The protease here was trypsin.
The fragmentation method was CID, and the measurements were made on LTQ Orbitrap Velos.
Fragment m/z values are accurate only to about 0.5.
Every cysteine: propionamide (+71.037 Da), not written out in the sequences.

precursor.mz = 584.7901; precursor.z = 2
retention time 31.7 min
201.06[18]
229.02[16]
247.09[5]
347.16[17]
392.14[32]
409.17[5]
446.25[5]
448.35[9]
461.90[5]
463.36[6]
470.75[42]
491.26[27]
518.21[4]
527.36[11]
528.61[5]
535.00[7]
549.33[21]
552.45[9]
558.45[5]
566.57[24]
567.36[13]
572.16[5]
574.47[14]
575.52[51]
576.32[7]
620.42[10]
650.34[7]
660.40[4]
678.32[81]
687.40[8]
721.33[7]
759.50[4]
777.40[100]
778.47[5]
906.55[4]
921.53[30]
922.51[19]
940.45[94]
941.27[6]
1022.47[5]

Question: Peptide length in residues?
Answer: Length: 10 residues.

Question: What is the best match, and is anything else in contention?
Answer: DLYVETTAEK
Certainty: 99%

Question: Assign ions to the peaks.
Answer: 347.16 [y3] | 448.35 [y4] | 549.33 [y5] | 678.32 [y6] | 777.40 [y7] | 940.45 [y8] | 470.75 [y8++] | 527.36 [y9++] | 229.02 [b2] | 392.14 [b3] | 491.26 [b4] | 620.42 [b5] | 721.33 [b6] | 1022.47 [b9] | 660.40 [y6-H2O] | 759.50 [y7-H2O] | 461.90 [y8-H2O++] | 201.06 [a2] | 463.36 [a4] | 575.52 [precursor-H2O++] | 778.47 [y7 M+1] | 941.27 [y8 M+1]

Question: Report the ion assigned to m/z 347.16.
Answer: The peak at m/z 347.16 is the ion y3, which here means the last 3 residues (AEK), charge 1+.

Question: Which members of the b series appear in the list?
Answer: b2, b3, b4, b5, b6 and b9.